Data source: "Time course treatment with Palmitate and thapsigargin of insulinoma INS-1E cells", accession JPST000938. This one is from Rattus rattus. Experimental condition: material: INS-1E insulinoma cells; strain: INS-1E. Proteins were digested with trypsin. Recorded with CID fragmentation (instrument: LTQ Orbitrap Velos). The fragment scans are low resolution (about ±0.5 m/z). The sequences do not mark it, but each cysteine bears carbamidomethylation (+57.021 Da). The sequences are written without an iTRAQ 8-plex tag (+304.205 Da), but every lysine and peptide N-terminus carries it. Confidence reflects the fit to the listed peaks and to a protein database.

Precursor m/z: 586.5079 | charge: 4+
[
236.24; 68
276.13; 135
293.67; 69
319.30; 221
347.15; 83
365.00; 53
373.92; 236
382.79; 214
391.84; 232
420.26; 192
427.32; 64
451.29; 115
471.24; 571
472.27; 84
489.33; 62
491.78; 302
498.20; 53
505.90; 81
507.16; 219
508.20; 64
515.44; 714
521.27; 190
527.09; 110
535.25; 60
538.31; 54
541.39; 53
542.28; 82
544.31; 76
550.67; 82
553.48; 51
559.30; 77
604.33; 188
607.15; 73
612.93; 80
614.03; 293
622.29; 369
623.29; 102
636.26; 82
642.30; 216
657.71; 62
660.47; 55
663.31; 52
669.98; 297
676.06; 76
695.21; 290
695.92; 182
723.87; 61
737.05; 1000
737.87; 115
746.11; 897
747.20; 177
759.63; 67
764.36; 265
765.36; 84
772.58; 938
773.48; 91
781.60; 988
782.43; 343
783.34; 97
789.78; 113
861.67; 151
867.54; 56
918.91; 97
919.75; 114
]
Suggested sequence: ESEYHFEYTACDSTGSR 0.99
PTMs: only the fixed ones
Explained intensity: 55%
Backbone bonds with an ion: 9 of 16
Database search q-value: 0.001
Ions assigned: b9-H2O(2+) (737.05); b10(2+) (781.60); b10-H2O(2+) (772.58); b9(2+) (746.11); y6 (622.29); b7(2+) (614.03); b8(2+) (695.21); y7-H2O (764.36); y7(2+) (391.84); y3 (319.30); y5 (507.16); y4 (420.26); b2 (521.27); y6-H2O (604.33); b11(2+) (861.67); y6 13C (623.29); b12(2+) (918.91); y7-H2O 13C (765.36); y10(2+) (559.30); y8(2+) (427.32); y5 13C (508.20); y5-H2O (489.33)